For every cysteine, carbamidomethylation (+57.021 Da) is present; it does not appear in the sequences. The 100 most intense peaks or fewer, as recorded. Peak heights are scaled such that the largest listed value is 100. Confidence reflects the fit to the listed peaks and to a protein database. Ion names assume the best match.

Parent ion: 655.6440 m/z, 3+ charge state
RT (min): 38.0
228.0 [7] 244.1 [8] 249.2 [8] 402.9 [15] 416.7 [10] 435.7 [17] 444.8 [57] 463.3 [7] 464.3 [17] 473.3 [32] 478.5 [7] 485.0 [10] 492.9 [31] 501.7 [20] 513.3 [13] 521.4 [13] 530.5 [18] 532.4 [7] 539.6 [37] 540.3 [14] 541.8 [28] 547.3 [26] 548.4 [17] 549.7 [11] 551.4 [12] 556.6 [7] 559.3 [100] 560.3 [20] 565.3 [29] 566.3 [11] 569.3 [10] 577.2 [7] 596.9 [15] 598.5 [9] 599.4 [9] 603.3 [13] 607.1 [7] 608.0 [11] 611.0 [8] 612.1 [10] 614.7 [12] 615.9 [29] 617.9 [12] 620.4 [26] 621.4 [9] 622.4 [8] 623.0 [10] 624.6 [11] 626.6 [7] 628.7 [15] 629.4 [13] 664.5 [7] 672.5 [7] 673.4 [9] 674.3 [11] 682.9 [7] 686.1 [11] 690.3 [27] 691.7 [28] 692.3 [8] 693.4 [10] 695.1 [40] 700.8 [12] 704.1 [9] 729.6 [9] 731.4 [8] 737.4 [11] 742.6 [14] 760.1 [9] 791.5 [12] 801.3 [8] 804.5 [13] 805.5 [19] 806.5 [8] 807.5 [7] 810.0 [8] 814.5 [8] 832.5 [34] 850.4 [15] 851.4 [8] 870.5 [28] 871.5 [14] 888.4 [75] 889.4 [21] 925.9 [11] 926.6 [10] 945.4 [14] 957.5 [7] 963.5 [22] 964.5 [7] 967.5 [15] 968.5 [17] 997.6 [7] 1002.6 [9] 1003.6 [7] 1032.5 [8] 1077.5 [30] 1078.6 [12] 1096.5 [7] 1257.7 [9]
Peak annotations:
- 559.3: y(5)
- 690.3: y(6)
- 791.5: y(7)
- 888.4: y(8)
- 444.8: y(8)^2
- 1002.6: y(9)
- 501.7: y(9)^2
- 700.8: y(13)^2
- 249.2: b(2)
- 464.3: b(4)
- 565.3: b(5)
- 850.4: b(8)
- 963.5: b(9)
- 1077.5: b(10)
- 539.6: b(10)^2
- 704.1: b(13)^2
- 492.9: y(9)-H2O^2
- 731.4: b(7)-H2O
- 832.5: b(8)-H2O
- 945.4: b(9)-H2O
- 473.3: b(9)-H2O^2
- 629.4: b(12)-H2O^2
- 560.3: y(5) M+1
- 566.3: b(5) M+1
- 851.4: b(8) M+1
- 889.4: y(8) M+1
- 964.5: b(9) M+1
- 1078.6: b(10) M+1
Candidates:
1. (pyro)-QHSQTPSTLNPTMPASER (almost certain)
Modifications: cyclisation to pyroglutamate on the N-terminus
Calculated mass: 1963.9058 Da
Intensity explained: 44%
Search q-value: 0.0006
Neutral mass: 1963.910 Da
Residues the ladder does not order: Q1-H2, S3-Q4, P6-T8, P14-R18

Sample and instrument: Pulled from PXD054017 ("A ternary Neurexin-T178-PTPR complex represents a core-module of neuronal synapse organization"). The study's record names Mus musculus and Rattus norvegicus. The sample: material: brain membrane fraction; treatment: control IgG affinity purification; method: Orbitrap Elite, CID top10. Protease for the digest: trypsin. The fragments were produced by CID. Low-resolution MS/MS; allow 0.5 m/z on fragment masses.